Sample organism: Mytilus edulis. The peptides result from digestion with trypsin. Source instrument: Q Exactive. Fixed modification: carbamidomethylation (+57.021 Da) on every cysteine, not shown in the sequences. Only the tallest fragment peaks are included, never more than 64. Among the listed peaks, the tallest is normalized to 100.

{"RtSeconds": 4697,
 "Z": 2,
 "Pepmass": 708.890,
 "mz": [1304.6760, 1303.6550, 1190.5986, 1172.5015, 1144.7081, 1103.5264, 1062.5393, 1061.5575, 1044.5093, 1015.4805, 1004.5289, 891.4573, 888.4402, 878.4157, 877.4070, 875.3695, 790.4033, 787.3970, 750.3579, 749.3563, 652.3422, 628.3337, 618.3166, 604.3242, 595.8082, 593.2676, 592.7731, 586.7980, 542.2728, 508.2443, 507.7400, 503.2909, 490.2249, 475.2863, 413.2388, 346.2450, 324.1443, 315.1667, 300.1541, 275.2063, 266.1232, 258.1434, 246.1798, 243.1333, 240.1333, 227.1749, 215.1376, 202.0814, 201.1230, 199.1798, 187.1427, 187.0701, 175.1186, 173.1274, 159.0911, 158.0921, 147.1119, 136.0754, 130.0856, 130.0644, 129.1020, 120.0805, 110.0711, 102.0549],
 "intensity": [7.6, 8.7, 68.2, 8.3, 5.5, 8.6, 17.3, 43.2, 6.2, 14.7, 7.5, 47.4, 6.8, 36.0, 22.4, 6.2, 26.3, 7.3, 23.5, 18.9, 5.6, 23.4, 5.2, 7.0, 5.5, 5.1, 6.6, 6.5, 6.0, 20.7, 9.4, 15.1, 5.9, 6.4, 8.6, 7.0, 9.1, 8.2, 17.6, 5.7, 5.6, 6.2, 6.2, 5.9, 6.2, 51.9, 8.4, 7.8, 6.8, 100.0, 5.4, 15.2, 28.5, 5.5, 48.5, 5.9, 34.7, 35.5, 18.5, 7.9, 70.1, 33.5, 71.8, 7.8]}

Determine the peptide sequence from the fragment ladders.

Precursor at m/z 708.890 and 2+, hence neutral mass 1415.765 Da.

y ions, from the C-terminus, starting at water plus a proton (19.018):
y1 147.1119: +128.0941 = K
y2 275.2063: +128.0944 = K
y3 346.2450: +71.0387 = A
y4 475.2863: +129.0413 = E
y5 604.3242: +129.0379 = E
y6 790.4033: +186.0791 = W
y7 891.4573: +101.0540 = T
y8 1004.5289: +113.0716 = L/I
y9 1061.5575: +57.0286 = G
y10 1190.5986: +129.0411 = E
End of the y ladder to MH+: 226.17 = tentatively L/I + L/I

b series, N-terminal end first, starting from the mass of a proton (1.007):
b2 227.1749: +226.1676 = tentatively L/I + L/I
b ion 413.2388: +186.0639 = a gap that could be W, or A + D, or E + G

The steps fix <226.1676>EGLTWEEAKK, where a mass stands for residues that they leave open. Read L as L or I.

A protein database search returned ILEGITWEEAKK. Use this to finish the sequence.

IL accounts for the 226.1676 gap (calc. 226.168).
Its calculated mass is 1415.766 Da, and the precursor gives 1415.765.

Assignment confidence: 99%
Fragment matches: 147.11: y_1 | 275.21: y_2 | 346.25: y_3 | 475.29: y_4 | 604.32: y_5 | 790.40: y_6 | 891.46: y_7 | 1004.53: y_8 | 1061.56: y_9 | 1190.60: y_10 | 595.81: y_10(2+) | 652.34: y_11(2+) | 227.17: b_2 | 413.24: b_4 | 129.10: y_1-H2O | 130.09: y_1-NH3 | 586.80: y_10-H2O(2+) | 199.18: a_2 | 187.07: internal-EG | 187.14: internal-IT-CO | 215.14: internal-IT | 243.13: internal-LE | 300.15: internal-LEG | 102.05: E immonium | 159.09: W immonium